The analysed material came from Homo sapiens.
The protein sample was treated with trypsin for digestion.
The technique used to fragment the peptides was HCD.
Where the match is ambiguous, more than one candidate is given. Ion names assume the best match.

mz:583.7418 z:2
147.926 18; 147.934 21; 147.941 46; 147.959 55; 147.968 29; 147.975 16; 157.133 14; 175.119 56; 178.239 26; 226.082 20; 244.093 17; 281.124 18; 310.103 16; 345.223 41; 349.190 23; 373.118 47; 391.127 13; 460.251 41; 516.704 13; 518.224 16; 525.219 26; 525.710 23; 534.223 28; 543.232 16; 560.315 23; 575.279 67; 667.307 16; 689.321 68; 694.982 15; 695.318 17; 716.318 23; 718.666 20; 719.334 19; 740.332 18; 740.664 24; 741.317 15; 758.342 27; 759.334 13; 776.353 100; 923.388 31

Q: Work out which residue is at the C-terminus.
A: Arginine [R].

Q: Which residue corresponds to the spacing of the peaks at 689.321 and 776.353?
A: Observed difference: 87.032. Matching residue: serine (S). Residue mass: 87.032.

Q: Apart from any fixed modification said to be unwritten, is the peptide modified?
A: Yes, specifically oxidation on M3.

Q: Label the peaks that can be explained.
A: 175.119 y1 | 345.223 y3 | 460.251 y4 | 575.279 y5 | 689.321 y6 | 776.353 y7 | 923.388 y8 | 244.093 b2 | 391.127 b3 | 758.342 y7-H2O | 226.082 b2-H2O | 373.118 b3-H2O

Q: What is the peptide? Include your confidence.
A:
1. ENM(+15.99)SNDDAVR: firm, 99%

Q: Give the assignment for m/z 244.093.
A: The peak at m/z 244.093 is the ion b2, which here means the first 2 residues (EN), charge 1+.

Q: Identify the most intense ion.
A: The peak at m/z 776.353 comes from y7, that is, the last 7 residues (SNDDAVR), charge 1+.